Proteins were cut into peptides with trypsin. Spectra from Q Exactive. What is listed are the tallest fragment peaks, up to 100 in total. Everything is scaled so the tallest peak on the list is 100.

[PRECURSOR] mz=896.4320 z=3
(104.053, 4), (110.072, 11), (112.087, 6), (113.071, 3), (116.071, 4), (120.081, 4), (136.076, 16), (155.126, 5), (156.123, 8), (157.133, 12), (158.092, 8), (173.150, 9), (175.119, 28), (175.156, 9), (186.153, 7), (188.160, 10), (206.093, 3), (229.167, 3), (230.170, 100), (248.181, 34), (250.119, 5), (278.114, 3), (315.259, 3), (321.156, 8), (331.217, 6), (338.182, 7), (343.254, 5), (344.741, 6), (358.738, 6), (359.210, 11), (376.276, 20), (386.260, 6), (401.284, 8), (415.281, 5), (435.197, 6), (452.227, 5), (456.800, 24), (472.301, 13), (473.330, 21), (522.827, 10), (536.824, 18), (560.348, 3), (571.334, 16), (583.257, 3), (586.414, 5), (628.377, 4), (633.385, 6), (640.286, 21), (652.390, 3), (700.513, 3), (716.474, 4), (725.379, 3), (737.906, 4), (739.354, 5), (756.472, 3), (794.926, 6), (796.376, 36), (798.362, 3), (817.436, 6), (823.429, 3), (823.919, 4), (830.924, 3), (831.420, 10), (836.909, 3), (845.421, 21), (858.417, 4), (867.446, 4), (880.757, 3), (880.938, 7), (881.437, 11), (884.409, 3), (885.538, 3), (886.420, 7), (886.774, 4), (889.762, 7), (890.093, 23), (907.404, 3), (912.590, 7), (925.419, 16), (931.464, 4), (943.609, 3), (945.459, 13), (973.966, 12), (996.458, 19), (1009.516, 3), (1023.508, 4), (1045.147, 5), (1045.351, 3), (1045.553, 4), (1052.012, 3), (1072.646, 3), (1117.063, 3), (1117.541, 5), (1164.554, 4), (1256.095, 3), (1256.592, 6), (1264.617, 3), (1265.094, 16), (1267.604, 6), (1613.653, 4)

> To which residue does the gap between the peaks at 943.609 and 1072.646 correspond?
The observed gap, 129.037, agrees with the residue mass of glutamate (E), 129.043.

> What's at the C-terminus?
Arginine (R)

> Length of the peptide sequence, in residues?
20 residues long.

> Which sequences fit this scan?
[TMT6plex]-EK[TMT6plex]LNECLEGNCAEGVGMNYR [probable, 90%]

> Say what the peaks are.
- 104.053: immonium M
- 112.087: immonium R-NH3
- 136.076: immonium Y
- 158.092: y1-NH3
- 175.119: y1
- 230.170: intact tag
- 321.156: y2-NH3
- 331.217: a1
- 338.182: y2
- 358.738: b2^2+
- 359.210: b1
- 415.281: b3^2+
- 435.197: y3-NH3
- 452.227: y3
- 472.301: b4^2+
- 536.824: b5^2+
- 640.286: y5
- 716.474: b2
- 737.906: b9^2+
- 739.354: y6
- 794.926: b10^2+
- 796.376: y7
- 907.404: y8-H2O
- 925.419: y8
- 943.609: b4
- 996.458: y9
- 1072.646: b5

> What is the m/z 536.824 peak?
m/z 536.824 is assigned as b5^2+, that is, the first 5 residues (EKLNE), charge 2+.

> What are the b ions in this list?
b1, b2, b3, b4, b5, b9 and b10.

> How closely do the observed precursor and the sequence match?
Error -6.6 ppm vs. calculated m/z 896.4379.

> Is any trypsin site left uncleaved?
The sequence shows 1: after K2.